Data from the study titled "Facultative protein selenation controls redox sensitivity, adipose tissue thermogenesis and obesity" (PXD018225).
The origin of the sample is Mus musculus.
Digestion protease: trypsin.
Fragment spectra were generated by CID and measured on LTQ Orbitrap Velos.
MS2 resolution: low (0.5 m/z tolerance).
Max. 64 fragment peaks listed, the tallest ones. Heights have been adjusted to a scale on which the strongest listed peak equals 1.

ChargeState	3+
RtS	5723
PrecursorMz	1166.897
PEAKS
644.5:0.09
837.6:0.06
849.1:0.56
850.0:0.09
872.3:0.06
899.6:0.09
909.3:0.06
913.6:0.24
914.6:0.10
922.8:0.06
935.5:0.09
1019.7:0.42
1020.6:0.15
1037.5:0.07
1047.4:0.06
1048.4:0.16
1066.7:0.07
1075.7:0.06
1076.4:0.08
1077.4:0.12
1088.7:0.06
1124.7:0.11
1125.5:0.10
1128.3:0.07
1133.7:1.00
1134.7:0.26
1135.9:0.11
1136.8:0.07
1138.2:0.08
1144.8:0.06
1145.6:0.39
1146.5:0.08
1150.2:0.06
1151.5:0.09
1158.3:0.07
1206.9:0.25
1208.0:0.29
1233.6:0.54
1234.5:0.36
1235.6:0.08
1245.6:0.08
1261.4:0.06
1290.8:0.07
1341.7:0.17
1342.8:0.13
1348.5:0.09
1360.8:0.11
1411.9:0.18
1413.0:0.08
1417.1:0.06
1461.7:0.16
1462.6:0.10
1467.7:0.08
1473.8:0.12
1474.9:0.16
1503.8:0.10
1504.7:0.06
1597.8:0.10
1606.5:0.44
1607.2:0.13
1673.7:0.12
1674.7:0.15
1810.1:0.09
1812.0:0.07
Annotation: [(909.3, "y7"), (1037.5, "y8"), (1233.6, "y10"), (1348.5, "y11"), (1461.7, "y12"), (1673.7, "y14"), (1467.7, "b10"), (849.1, "b12²⁺"), (913.6, "b13²⁺"), (1019.7, "b15²⁺"), (1133.7, "b17²⁺"), (1417.1, "b22²⁺"), (1606.5, "b25²⁺"), (1124.7, "b17-H2O²⁺"), (1234.5, "y10 iso1"), (1462.6, "y12 iso1"), (1674.7, "y14 iso1")]
Peptide call: (+229.16)-RSYNSIC(+125.05)TTSNDEPDLDPVQELTYDLR
Estimated probability: 0.90
Modifications: a TMT 6/10/11-plex tag on the N-terminus and N-ethylmaleimide on C7
Molecular formula: C146[13C]4H233N38[15N]O55S
Monoisotopic mass: 3497.6459 Da
Matched intensity: 47%
Neutral mass: 3497.669 Da
Residues the ladder does not order: R1-S10, N11-D12, P14-D15, P18-V19, E21-L22, T23-D25, L26-R27